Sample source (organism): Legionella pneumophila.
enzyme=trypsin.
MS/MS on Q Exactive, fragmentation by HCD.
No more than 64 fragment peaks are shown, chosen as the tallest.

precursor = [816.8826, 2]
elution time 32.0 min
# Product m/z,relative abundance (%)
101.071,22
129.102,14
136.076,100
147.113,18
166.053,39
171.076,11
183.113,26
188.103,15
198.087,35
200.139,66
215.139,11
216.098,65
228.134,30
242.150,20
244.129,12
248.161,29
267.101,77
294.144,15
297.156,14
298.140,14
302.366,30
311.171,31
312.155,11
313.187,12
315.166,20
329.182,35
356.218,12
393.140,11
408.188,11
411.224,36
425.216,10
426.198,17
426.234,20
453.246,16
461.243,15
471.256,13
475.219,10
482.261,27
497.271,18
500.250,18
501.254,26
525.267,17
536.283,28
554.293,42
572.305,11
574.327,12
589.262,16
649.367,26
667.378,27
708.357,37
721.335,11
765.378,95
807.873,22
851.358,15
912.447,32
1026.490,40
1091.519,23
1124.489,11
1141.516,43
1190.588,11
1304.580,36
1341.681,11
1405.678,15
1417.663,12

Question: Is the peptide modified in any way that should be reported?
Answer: None.

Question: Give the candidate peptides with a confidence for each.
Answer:
  QSLYDNFGPEAYTK (99%)

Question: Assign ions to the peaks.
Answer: 147.113 y(1) | 248.161 y(2) | 411.224 y(3) | 482.261 y(4) | 708.357 y(6) | 765.378 y(7) | 912.447 y(8) | 1026.490 y(9) | 1141.516 y(10) | 1304.580 y(11) | 1417.663 y(12) | 216.098 b(2) | 329.182 b(3) | 129.102 y(1)-H2O | 1124.489 y(10)-NH3 | 198.087 b(2)-H2O | 311.171 b(3)-H2O | 312.155 b(3)-NH3 | 475.219 b(4)-NH3 | 589.262 b(5)-H2O | 851.358 b(7)-NH3 | 101.071 a(1) | 188.103 a(2) | 807.873 parent-H2O++ | 298.140 int(PEA) | 393.140 int(YDN) | 136.076 imm. Y

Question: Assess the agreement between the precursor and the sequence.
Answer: The deviation from the calculated m/z of 816.8807 is +2.4 ppm.